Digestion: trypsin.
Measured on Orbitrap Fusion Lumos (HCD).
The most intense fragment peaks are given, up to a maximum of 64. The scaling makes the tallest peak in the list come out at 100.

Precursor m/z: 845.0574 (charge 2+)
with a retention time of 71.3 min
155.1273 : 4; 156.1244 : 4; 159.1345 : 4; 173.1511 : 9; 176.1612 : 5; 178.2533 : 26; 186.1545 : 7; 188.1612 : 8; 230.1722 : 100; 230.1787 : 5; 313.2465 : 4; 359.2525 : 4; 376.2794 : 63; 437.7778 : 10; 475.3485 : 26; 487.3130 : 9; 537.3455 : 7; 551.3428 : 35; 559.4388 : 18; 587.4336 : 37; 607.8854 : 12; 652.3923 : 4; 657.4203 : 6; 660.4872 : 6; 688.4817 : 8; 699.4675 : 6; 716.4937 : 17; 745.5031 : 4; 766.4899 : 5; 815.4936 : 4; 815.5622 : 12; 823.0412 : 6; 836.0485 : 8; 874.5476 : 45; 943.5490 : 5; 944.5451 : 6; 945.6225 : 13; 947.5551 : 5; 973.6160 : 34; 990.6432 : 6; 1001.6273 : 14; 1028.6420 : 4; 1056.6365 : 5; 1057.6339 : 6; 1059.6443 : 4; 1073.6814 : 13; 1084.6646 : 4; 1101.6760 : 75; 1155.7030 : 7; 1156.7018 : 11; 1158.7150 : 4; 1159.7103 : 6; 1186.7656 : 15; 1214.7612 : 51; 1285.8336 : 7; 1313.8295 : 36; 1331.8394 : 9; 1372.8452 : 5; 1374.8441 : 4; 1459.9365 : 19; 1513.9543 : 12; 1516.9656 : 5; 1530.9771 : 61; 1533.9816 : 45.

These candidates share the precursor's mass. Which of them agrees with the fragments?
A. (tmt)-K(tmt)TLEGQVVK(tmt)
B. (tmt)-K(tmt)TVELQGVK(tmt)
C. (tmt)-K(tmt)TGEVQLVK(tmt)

Which one? C, (tmt)-K(tmt)TGEVQLVK(tmt). Count the b and y ions that match: 9 for A, 9 for B and 18 for C.

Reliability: 99%
Fragment ions: [(230.1722, "whole tag"), (359.2525, "y1-NH3"), (376.2794, "y1"), (437.7778, "b4++"), (475.3485, "y2"), (487.3130, "b5++"), (551.3428, "b6++"), (559.4388, "a1"), (587.4336, "b1"), (607.8854, "b7++"), (657.4203, "b8++"), (660.4872, "a2"), (688.4817, "b2"), (699.4675, "y4-NH3"), (716.4937, "y4"), (745.5031, "b3"), (815.5622, "y5"), (836.0485, "p-H2O++"), (874.5476, "b4"), (945.6225, "a5"), (973.6160, "b5"), (1001.6273, "y7"), (1073.6814, "a6"), (1084.6646, "y8-H2O"), (1101.6760, "b6"), (1186.7656, "a7"), (1214.7612, "b7"), (1285.8336, "a8"), (1313.8295, "b8")]